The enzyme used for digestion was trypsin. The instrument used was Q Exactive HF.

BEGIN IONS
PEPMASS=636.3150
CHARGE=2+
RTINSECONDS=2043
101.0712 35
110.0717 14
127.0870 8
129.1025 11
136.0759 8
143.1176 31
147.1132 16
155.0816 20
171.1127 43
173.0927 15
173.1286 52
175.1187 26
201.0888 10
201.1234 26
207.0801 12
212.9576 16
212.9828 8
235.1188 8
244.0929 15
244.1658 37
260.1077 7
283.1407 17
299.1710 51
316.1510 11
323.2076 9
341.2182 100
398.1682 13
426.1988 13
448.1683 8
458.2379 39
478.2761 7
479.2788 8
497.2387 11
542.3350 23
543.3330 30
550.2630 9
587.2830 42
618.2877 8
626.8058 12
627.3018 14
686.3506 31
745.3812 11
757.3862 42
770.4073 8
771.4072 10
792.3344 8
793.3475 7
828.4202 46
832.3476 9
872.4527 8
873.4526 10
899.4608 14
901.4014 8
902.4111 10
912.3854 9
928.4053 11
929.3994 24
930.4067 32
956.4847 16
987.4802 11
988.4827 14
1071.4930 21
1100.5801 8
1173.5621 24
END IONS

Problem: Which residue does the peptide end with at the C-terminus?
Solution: R, arginine.

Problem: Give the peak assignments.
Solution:
y1 +R: 175.1187
y4 +PAD: 458.2379
y5 +E: 587.2830
y6 +V: 686.3506
y7 +A: 757.3862
y8 +A: 828.4202
y9 +A: 899.4608
y10 +G: 956.4847
y11 +D: 1071.4930
b2 +SL: 201.1234
b3 +D: 316.1510
b5-H2O: 426.1988
b6-H2O: 497.2387
a2: 173.1286
precursor-H2O²⁺: 627.3018
internal DGA: 244.0929

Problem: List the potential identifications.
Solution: {"SLDGAAAVEPADR": 0.99}

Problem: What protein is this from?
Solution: Protein 4.1 (EPB41, Q9N179), residues 333 to 345.